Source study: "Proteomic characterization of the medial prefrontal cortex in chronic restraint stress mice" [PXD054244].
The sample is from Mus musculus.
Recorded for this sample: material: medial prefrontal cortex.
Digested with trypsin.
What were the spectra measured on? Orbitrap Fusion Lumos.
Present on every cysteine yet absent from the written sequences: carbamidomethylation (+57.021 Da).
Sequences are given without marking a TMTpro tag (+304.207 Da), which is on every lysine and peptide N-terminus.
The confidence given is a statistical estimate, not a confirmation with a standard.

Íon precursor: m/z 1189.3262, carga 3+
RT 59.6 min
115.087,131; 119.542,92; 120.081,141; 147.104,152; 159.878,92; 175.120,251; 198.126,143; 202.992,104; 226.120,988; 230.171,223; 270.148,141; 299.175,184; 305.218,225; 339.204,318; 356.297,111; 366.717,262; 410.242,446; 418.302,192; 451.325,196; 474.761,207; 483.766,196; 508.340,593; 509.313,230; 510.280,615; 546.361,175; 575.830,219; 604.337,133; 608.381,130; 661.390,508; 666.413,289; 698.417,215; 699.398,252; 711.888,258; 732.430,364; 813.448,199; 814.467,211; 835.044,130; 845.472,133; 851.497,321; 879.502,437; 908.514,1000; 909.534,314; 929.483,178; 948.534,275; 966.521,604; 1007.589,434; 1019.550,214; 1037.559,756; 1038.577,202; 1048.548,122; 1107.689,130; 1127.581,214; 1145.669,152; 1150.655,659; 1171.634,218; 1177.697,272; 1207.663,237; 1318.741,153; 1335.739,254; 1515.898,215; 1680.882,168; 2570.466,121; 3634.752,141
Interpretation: LQDAFSALGQSCLLELPQIAVVGGQSAGK (0.99)
PTMs: only the fixed ones; Monoisotopic mass: 3564.9471 Da; Explained intensity: 64%; Backbone bonds with an ion: 18 of 28; Protein match: Dynamin-3 (Dnm3, Q8BZ98); Residues: 16-44; Neutral mass: 3564.957 Da
What each peak is: 451.325 y1, 508.340 y2, 666.413 y4, 851.497 y6, 908.514 y7, 1007.589 y8, 1177.697 y10, 1515.898 y13, 418.302 b1, 546.361 b2, 661.390 b3, 732.430 b4, 879.502 b5, 966.521 b6, 1037.559 b7, 1150.655 b8, 1207.663 b9, 1335.739 b10, 1171.634 y20-NH3^2, 948.534 b6-H2O, 1019.550 b7-H2O, 198.126 PQ-CO internal, 226.120 PQ internal, 299.175 LGQ internal, 339.204 LPQ internal, 410.242 PQIA internal, 509.313 PQIAV internal, 608.381 PQIAVV internal, 120.081 immonium F, 305.218 intact tag